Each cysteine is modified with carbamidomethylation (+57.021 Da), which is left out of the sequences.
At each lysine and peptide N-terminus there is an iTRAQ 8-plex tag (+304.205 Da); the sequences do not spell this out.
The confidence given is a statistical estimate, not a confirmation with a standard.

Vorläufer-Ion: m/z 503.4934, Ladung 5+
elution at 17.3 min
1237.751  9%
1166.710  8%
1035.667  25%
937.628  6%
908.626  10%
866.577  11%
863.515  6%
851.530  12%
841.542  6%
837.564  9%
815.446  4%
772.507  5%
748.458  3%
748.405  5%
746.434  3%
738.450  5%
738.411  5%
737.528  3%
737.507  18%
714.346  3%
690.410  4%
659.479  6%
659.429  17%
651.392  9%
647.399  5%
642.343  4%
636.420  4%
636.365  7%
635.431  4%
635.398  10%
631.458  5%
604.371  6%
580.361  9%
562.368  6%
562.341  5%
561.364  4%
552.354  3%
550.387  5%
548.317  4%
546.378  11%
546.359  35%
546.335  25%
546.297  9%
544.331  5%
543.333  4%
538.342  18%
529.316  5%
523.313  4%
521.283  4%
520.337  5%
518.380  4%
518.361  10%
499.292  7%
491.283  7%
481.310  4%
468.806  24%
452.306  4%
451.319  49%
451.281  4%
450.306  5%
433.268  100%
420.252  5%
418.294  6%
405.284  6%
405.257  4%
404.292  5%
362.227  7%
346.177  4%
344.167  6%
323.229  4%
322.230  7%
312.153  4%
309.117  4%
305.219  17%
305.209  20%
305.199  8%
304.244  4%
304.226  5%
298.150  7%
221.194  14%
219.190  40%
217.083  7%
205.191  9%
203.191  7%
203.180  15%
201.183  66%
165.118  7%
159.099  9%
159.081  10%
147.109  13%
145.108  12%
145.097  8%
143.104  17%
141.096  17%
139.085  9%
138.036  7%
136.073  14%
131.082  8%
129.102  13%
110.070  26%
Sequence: KQAVMAIGVDEQPSK (99%)
Elemental formula: C89[13C]21H189N28[15N]3O32S; Calculated mass: 2512.4451 Da; Backbone bonds with an ion: 8 of 14; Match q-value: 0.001
Ions assigned: 451.319 (y1) | 538.342 (y2) | 635.398 (y3) | 737.507 (b1) | 468.806 (b3²⁺) | 1035.667 (b4) | 1166.710 (b5) | 1237.751 (b6) | 520.337 (y2-H2O) | 746.434 (y4-NH3) | 837.564 (a2) | 305.209 (cleaved tag)

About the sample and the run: Sample from Arachis hypogaea. Sample details: run type: fraction series; material: shell; extract: high-pH reversed-phase peptide fraction; itraq channels: mixed treatment conditions. The peptides result from digestion with trypsin. Recorded on TripleTOF 5600.